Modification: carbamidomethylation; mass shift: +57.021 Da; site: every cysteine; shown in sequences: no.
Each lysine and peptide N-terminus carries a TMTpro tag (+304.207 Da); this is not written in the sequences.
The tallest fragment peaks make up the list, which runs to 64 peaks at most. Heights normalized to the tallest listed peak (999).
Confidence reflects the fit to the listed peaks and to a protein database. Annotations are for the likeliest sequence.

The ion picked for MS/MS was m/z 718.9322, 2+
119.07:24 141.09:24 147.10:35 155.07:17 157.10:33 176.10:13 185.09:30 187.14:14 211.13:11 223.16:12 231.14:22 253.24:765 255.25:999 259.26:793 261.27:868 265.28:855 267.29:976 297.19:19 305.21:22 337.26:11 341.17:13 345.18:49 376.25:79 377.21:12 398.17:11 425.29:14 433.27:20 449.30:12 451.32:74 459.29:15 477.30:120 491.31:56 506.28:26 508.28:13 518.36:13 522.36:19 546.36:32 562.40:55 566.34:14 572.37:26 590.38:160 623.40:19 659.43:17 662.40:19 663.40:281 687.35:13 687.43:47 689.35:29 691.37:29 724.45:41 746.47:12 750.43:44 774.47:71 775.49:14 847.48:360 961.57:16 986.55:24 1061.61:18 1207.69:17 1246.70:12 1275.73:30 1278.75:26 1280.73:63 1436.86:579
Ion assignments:
451.32,y1 +K
566.34,y2 +D
663.40,y3 +P
750.43,y4 +S
847.48,y5 +P
1061.61,y7 +TL
376.25,b1 +A
477.30,b2 +T
590.38,b3 +L
687.43,b4 +P
774.47,b5 +S
986.55,b7 +PD
459.29,b2-H2O
572.37,b3-H2O
449.30,a2
562.40,a3
1436.86,parent
305.21,cleaved tag
Plausible peptides:
1. ATLPSPDK (confidence 0.99)
Theoretical neutral mass: 1435.8532 Da
Mass error: -2.3 ppm
Explained intensity: 25%
Bonds covered: 7 of 7
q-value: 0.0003
From protein: Ubiquitin-like modifier-activating enzyme 1 (Uba1, G3IBG3)
Position in protein: 831-838
Observed mass: 1435.850 Da
Order taken from the database: none

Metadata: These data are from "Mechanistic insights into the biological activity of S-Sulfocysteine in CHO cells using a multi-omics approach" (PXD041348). Taxon: Cricetulus griseus. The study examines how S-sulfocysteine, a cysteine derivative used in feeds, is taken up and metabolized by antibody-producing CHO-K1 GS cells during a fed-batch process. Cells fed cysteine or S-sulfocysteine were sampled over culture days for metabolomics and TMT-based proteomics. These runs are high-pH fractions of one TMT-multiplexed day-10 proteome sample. Sample details: run type: fraction series; strain: CHO-K1 GS; material: cells; extract: tryptic peptides, high pH reversed-phase fraction; fraction: fraction 3. The peptides result from digestion with trypsin. The measurements were made on timsTOF Pro.